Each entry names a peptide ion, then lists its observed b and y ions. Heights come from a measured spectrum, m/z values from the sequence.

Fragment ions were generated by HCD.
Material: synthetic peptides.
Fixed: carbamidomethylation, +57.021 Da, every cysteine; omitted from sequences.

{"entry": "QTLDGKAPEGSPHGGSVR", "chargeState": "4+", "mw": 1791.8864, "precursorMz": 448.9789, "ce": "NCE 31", "mz_values": [175.119, 230.114, 306.664, 355.191, 360.512, 384.191, 398.707, 426.890, 427.217, 440.218, 445.897, 475.262, 478.232, 484.239, 491.739, 521.934, 540.265, 540.266, 555.617, 575.784, 612.321, 709.374, 725.855, 853.427, 982.470, 1079.523], "intensity_values": [11, 3, 6, 17, 55, 3, 5, 3, 21, 26, 22, 33, 7, 35, 16, 19, 100, 100, 6, 30, 9, 21, 4, 9, 4, 3], "ann": ["y1", "b2", "y6 2+", "y7 2+", "y11 3+", "y12 3+", "y8 2+", "y13 3+", "y9 2+", "b13 3+", "y14 3+", "y5", "b15 3+", "y15 3+", "y10 2+", "y16 3+", "y11 2+", "b17 3+", "y17 3+", "y12 2+", "y6", "y7", "y15 2+", "y9", "y10", "y11"]}

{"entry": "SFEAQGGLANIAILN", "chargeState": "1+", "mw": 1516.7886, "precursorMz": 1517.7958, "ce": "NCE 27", "mz_values": [235.108, 246.145, 364.150, 435.187, 563.246, 620.267, 657.393, 677.289, 728.430, 790.373, 861.410, 955.557, 975.453, 1088.537, 1159.574, 1272.658, 1385.742], "intensity_values": [2, 3, 6, 10, 11, 6, 4, 15, 4, 34, 43, 5, 37, 100, 52, 37, 11], "ann": ["b2", "y2", "b3", "b4", "b5", "b6", "y6", "b7", "y7", "b8", "b9", "y10", "b10", "b11", "b12", "b13", "b14"]}

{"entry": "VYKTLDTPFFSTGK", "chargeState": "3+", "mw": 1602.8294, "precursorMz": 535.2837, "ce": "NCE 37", "mz_values": [147.113, 204.134, 263.139, 270.145, 305.182, 360.700, 391.234, 392.205, 392.214, 411.224, 492.282, 539.282, 605.366, 607.309, 650.335, 671.356, 686.351, 720.393, 729.369, 783.404, 821.440, 884.451, 999.478, 1112.562, 1213.610], "intensity_values": [15, 38, 10, 1, 45, 3, 4, 100, 100, 1, 12, 95, 6, 2, 2, 3, 75, 14, 1, 58, 11, 6, 4, 4, 6], "ann": ["y1", "y2", "b2", "y5 2+", "y3", "b6 2+", "b3", "y7 2+", "y4", "b7 2+", "b4", "y5", "b5", "y11 2+", "b11 2+", "y12 2+", "y6", "b6", "b13 2+", "y7", "b7", "y8", "y9", "y10", "y11"]}

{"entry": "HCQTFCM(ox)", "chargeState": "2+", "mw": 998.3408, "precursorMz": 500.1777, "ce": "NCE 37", "mz_values": [166.053, 264.105, 298.097, 326.084, 426.155, 527.203, 674.271, 834.302], "intensity_values": [100, 6, 92, 51, 23, 40, 20, 5], "ann": ["y1", "b4 2+", "b2", "y2", "b3", "b4", "b5", "b6"]}

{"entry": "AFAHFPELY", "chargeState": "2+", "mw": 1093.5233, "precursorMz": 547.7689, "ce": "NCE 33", "mz_values": [182.081, 219.113, 287.642, 290.150, 295.165, 336.169, 400.690, 427.209, 457.232, 521.261, 574.277, 668.329, 671.330, 800.373, 805.388, 876.425, 913.457, 1023.493], "intensity_values": [100, 4, 1, 1, 19, 3, 4, 38, 1, 3, 71, 1, 3, 45, 1, 1, 12, 1], "ann": ["y1", "b2", "b5 2+", "b3", "y2", "b6 2+", "b7 2+", "b4", "b8 2+", "y4", "b5", "y5", "b6", "b7", "y6", "y7", "b8", "y8"]}

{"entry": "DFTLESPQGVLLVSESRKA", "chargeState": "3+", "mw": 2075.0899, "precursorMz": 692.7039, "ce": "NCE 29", "mz_values": [218.150, 263.103, 364.150, 461.283, 643.875, 677.358, 692.401, 735.917, 776.426, 800.439, 856.981, 889.510, 907.505, 1002.594], "intensity_values": [4, 9, 8, 1, 2, 10, 100, 22, 6, 23, 13, 4, 11, 4], "ann": ["y2", "b2", "b3", "y4", "y12 2+", "y6", "y13 2+", "y14 2+", "y7", "y15 2+", "y16 2+", "y8", "y17 2+", "y9"]}

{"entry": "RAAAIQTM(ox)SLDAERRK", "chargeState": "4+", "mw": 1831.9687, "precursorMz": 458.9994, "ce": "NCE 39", "mz_values": [147.113, 230.161, 242.156, 299.183, 303.214, 306.185, 330.201, 370.220, 387.714, 444.257, 459.315, 483.304, 487.773, 530.284, 561.290, 611.362, 611.814, 659.395, 675.843], "intensity_values": [8, 5, 2, 13, 2, 1, 23, 100, 4, 4, 4, 35, 18, 2, 5, 7, 5, 2, 1], "ann": ["y1", "y3 2+", "b5 2+", "b3", "y2", "b6 2+", "y5 2+", "b4", "y6 2+", "y7 2+", "y3", "b5", "y8 2+", "b10 2+", "y9 2+", "b6", "y10 2+", "y5", "y11 2+"]}

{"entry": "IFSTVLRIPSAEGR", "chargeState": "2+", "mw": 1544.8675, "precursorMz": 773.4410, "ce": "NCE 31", "mz_values": [175.119, 232.140, 261.160, 348.192, 361.183, 432.220, 443.249, 449.239, 499.791, 519.252, 548.308, 549.325, 599.849, 616.305, 643.365, 661.392, 716.899, 729.389, 817.493, 930.577, 1097.643, 1114.662, 1185.699, 1314.742, 1371.763], "intensity_values": [25, 100, 18, 4, 2, 5, 2, 2, 3, 3, 7, 6, 3, 45, 6, 2, 4, 25, 17, 11, 1, 2, 4, 48, 10], "ann": ["y1", "y2", "b2", "b3", "y3", "y4", "y8 2+", "b4", "y9 2+", "y5", "b5", "y10 2+", "y11 2+", "y6", "y12 2+", "b6", "y13 2+", "y7", "b7", "b8", "y10", "b10", "b11", "b12", "b13"]}